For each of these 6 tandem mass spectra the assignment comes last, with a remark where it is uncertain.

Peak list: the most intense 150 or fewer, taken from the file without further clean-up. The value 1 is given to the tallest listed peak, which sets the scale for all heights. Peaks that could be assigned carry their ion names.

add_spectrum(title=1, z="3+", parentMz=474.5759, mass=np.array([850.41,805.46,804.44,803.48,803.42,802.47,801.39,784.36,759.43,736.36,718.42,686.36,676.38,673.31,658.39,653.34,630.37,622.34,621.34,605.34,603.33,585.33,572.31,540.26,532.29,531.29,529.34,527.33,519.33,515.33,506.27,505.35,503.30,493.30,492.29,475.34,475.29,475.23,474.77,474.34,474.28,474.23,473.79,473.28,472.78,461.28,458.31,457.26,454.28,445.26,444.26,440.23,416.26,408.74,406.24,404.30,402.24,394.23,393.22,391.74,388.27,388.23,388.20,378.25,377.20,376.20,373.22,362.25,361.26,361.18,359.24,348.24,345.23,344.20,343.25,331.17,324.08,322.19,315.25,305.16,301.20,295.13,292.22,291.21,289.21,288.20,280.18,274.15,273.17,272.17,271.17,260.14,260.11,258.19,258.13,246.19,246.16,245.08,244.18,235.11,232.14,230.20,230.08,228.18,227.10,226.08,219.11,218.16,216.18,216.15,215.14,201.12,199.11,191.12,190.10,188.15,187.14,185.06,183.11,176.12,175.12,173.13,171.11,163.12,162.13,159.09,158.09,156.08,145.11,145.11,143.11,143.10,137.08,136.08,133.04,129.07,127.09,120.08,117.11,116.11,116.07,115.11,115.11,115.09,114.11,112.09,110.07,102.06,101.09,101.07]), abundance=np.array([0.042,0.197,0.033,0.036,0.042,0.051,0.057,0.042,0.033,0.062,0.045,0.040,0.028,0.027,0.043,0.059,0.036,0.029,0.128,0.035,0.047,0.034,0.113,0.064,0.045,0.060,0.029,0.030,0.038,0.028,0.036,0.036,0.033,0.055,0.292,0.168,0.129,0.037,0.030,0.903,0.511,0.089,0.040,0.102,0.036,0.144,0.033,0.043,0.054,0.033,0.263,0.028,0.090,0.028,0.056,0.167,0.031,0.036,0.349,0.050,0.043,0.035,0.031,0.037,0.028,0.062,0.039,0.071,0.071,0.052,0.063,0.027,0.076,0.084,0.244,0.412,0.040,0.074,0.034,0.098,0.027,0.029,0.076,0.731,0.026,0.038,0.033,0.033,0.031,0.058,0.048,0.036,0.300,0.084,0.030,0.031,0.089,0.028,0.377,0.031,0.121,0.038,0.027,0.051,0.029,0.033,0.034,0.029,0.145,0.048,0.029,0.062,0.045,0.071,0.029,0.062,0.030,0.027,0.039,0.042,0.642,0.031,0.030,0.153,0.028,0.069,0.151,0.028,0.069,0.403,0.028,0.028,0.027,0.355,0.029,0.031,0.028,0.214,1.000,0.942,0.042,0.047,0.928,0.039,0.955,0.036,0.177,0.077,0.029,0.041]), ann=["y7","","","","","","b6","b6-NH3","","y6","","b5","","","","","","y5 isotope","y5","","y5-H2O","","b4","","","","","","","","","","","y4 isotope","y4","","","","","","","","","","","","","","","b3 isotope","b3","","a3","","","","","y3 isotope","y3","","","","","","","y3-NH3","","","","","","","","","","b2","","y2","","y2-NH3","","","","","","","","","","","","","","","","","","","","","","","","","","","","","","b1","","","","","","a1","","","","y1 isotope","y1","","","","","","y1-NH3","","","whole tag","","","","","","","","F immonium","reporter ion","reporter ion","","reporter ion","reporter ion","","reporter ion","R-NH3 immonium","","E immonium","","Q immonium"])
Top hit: (itraq4)-ADLQNDEVAFR
Est. probability: 99%
Alternatives: none
Mods: an iTRAQ 4-plex tag on the N-terminus
Formula: C58[13C]3H96N17[15N]O21
Mass error: -0.7 ppm
Matched intensity: 47%

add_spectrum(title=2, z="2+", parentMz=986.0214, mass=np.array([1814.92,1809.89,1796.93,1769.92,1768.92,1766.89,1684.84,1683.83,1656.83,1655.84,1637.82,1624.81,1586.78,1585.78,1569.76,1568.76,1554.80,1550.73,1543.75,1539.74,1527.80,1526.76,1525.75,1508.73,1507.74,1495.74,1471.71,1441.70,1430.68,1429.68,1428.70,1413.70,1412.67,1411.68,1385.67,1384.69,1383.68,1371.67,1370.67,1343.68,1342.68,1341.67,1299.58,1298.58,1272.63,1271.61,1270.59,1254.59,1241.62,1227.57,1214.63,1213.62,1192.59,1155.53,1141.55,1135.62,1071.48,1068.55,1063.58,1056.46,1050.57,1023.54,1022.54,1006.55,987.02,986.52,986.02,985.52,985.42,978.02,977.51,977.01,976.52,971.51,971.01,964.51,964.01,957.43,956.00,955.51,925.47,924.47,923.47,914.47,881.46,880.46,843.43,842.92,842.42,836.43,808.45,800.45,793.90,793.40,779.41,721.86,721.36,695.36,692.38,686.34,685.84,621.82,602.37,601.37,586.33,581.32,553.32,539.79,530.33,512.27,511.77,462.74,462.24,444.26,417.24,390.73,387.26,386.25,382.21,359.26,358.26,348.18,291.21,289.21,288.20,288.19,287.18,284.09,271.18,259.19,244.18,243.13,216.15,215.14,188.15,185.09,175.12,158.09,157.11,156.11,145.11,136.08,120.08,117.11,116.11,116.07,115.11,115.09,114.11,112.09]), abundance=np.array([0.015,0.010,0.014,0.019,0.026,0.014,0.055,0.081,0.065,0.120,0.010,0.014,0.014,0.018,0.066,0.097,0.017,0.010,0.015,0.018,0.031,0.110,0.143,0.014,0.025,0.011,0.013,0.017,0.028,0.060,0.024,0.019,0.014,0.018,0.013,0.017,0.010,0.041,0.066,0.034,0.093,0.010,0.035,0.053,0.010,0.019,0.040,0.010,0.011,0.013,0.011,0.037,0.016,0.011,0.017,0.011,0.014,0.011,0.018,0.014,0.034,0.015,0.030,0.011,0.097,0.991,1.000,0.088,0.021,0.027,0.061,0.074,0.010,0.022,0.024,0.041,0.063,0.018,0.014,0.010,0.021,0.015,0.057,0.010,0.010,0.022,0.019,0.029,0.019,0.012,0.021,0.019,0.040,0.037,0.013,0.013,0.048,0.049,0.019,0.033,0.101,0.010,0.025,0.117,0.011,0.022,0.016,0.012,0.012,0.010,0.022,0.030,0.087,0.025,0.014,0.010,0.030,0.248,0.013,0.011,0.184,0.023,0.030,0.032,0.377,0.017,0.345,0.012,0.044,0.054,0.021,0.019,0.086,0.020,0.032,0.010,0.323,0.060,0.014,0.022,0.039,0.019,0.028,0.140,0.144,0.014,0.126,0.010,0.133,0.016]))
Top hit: unidentified

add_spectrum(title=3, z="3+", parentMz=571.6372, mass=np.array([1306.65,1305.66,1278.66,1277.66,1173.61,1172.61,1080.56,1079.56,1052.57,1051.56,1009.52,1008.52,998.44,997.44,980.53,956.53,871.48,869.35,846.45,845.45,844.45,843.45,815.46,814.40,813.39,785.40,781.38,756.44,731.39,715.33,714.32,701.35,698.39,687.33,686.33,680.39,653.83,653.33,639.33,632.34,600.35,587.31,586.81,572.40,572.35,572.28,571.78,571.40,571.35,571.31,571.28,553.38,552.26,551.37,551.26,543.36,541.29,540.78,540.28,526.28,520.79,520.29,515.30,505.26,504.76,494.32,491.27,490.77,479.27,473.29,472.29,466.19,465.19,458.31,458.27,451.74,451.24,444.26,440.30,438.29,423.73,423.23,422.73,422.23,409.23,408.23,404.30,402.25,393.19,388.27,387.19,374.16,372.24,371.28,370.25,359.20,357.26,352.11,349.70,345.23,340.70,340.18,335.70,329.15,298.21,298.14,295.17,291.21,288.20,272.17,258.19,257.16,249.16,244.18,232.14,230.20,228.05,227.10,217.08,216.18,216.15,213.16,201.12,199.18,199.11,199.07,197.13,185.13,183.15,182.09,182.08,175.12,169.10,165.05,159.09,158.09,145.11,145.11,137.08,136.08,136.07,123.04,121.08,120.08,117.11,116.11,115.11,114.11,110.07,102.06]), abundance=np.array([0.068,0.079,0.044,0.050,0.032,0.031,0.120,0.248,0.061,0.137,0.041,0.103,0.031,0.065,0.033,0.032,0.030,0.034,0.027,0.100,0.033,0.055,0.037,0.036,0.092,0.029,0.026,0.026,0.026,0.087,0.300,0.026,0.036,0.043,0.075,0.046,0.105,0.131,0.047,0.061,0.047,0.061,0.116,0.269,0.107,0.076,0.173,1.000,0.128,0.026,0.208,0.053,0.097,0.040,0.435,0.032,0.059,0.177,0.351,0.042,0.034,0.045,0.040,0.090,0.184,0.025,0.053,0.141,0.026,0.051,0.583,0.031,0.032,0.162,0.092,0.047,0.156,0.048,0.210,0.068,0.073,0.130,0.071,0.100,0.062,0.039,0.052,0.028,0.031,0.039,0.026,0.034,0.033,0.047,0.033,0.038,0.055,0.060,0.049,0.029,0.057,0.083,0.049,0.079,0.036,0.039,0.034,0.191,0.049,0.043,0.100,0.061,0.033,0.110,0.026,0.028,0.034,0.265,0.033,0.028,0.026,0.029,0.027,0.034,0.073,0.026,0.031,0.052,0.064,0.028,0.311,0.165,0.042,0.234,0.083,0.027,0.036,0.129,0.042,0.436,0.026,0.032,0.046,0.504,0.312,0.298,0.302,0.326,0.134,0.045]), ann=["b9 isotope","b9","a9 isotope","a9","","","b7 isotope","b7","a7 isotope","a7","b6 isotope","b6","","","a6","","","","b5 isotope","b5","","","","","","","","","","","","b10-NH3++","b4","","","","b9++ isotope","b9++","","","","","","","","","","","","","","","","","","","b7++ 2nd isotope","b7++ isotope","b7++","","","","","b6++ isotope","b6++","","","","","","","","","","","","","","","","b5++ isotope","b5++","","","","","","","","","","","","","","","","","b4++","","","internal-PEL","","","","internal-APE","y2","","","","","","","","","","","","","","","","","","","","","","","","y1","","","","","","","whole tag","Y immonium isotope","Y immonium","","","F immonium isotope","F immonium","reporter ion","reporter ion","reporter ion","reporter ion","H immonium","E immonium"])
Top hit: (itraq4)-RHPYFYAPELLY
Est. probability: 99%
Alternatives: none
Mods: an iTRAQ 4-plex tag on the N-terminus
Formula: C82[13C]3H117N18[15N]O19
Mass error: +3.1 ppm
Matched intensity: 38%

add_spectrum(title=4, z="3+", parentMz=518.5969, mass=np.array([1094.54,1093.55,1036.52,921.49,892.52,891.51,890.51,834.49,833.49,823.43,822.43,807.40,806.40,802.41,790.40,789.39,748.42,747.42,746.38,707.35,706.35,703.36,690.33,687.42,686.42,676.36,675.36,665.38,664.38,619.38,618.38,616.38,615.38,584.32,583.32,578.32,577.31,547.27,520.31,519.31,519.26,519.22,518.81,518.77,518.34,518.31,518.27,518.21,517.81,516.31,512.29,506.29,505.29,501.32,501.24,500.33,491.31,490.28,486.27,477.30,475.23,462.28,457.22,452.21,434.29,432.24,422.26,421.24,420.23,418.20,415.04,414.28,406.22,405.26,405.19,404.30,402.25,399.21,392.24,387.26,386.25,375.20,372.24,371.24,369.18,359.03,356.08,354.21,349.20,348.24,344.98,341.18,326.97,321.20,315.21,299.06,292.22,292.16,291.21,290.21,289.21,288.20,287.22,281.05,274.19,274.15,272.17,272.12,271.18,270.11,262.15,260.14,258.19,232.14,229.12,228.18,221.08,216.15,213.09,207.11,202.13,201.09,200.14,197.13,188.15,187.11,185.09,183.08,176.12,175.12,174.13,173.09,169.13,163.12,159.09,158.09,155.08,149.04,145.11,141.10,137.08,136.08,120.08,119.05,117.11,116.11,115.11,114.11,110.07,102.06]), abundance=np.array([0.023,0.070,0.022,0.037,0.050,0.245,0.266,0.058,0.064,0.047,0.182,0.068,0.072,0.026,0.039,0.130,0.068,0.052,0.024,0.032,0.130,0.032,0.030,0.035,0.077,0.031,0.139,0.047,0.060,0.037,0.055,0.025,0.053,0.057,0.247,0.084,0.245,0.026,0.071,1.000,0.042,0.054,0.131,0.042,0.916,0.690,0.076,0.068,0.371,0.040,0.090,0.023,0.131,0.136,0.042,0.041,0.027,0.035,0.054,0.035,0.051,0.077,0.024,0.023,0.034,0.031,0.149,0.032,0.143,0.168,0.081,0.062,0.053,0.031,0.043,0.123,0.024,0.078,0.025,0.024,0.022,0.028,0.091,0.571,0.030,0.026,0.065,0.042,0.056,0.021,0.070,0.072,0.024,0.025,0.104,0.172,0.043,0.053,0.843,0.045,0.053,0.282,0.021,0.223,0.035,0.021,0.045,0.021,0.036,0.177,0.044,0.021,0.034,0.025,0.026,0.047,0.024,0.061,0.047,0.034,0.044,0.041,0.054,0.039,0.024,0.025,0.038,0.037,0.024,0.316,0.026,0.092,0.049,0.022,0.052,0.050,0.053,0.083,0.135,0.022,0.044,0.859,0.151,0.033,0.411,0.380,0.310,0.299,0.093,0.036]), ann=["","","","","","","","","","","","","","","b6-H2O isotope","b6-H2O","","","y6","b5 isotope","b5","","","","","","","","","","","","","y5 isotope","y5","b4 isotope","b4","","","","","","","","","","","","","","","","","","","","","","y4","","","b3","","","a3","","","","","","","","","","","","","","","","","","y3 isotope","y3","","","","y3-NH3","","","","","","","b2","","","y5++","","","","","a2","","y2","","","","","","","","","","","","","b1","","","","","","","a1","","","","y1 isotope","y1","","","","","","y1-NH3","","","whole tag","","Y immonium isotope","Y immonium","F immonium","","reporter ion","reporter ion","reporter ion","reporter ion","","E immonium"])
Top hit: (itraq4)-AVFDETYPDPVR picked at isotope +1
Est. probability: 99%
Alternatives: none
Mods: an iTRAQ 4-plex tag on the N-terminus
Formula: C68[13C]3H105N16[15N]O22
Matched intensity: 33%

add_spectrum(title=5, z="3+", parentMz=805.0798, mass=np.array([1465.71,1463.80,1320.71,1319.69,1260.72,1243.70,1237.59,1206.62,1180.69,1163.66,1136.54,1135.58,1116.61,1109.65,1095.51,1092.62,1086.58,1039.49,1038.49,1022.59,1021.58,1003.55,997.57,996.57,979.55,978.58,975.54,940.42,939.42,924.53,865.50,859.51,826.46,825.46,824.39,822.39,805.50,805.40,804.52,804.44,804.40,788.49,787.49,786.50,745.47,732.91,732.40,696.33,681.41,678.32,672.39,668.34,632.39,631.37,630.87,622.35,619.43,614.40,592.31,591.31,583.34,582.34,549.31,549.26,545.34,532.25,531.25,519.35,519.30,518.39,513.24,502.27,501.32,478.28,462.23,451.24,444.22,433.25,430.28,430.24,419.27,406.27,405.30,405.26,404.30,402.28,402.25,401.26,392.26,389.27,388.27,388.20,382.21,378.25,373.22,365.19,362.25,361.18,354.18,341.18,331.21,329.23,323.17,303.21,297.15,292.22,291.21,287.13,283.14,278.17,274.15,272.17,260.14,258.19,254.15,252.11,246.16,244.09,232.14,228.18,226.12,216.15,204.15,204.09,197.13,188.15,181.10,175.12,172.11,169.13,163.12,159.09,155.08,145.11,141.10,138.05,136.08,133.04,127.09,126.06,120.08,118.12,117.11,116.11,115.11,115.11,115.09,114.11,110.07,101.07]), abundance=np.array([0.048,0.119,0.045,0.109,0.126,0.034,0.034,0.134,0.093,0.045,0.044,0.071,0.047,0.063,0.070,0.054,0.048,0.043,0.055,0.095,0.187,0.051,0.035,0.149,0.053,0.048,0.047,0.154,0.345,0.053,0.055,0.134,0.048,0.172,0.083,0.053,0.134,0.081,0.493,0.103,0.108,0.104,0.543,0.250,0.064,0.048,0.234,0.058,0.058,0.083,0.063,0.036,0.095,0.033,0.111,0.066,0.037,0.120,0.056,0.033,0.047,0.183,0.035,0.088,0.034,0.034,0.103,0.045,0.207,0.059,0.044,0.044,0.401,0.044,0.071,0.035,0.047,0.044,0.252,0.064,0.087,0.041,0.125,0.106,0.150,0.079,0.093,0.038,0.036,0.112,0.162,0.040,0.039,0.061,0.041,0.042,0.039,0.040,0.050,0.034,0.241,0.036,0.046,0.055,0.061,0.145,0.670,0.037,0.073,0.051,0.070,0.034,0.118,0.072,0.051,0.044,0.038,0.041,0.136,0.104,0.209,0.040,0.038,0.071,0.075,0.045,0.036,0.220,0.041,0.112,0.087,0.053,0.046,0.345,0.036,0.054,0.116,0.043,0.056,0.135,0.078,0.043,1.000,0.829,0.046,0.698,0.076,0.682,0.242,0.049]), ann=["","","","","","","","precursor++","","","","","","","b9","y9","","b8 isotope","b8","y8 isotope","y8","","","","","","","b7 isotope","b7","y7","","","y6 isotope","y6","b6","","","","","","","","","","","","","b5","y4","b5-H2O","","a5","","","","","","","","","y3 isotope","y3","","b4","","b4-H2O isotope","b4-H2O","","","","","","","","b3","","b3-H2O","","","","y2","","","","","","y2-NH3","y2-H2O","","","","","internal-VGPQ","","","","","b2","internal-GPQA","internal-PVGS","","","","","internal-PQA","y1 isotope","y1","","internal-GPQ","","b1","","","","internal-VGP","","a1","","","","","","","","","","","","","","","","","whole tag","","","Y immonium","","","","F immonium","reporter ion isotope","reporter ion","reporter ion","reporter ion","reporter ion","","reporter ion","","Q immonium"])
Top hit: (itraq4)-ESTSFQDVGPQAPVGSVYQK(itraq4) picked at isotope +1
Est. probability: 98%
Alternatives: none
Mods: an iTRAQ 4-plex tag on the N-terminus and an iTRAQ 4-plex tag on K20
Formula: C101[13C]6H166N26[15N]2O35
Matched intensity: 45%

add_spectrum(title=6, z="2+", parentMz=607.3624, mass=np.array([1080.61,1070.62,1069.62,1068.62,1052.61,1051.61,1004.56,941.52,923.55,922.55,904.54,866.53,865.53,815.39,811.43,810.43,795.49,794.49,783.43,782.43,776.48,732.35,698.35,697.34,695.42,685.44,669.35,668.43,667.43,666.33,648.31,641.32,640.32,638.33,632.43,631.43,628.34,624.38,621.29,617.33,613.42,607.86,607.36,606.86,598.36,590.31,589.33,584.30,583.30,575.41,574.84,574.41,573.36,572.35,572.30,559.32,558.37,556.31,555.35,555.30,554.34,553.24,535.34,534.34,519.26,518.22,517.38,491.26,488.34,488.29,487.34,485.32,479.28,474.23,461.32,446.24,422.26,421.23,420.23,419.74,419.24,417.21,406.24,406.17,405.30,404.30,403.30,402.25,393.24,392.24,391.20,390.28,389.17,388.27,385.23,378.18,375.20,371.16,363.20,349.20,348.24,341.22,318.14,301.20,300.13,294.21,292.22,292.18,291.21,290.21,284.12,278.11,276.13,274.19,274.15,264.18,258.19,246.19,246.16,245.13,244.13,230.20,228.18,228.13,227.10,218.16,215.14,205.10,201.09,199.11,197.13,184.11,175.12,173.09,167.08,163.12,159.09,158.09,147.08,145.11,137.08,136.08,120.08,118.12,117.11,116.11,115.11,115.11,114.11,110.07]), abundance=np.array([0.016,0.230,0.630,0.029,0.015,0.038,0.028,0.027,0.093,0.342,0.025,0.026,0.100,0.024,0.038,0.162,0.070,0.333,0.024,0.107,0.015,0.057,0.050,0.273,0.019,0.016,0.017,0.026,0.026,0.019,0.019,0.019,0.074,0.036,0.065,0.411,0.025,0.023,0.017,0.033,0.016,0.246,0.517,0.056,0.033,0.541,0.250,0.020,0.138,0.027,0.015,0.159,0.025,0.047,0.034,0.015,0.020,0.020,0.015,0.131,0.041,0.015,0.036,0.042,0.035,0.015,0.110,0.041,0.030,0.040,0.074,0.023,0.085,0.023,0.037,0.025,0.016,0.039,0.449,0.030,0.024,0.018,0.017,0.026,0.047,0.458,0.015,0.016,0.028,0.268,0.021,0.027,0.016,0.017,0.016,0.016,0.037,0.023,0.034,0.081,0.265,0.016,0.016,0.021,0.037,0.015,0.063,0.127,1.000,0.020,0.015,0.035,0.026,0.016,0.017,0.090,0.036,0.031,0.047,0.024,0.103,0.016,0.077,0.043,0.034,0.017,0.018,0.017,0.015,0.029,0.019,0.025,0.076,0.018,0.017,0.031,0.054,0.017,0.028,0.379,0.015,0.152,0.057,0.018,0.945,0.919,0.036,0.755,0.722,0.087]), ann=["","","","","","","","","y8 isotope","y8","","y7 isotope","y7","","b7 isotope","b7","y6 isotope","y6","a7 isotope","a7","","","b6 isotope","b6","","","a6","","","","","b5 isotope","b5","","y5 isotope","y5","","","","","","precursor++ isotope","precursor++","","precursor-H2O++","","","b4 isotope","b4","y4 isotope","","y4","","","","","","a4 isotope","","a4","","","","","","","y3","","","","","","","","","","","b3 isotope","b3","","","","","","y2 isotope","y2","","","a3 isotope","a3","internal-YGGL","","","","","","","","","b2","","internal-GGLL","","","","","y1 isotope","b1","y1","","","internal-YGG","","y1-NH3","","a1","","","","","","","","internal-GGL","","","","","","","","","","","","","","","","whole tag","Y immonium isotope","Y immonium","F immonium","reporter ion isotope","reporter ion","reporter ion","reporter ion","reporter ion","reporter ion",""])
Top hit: (itraq4)-FGAYGGLLK(itraq4)
Est. probability: 99%
Alternatives: none
Mods: an iTRAQ 4-plex tag on the N-terminus and an iTRAQ 4-plex tag on K9
Formula: C53[13C]6H92N12[15N]2O13
Mass error: -0.6 ppm
Matched intensity: 69%

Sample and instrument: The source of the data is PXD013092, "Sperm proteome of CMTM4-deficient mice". Sample organism: Mus musculus. Digestion was done with trypsin. Instrument: Q Exactive.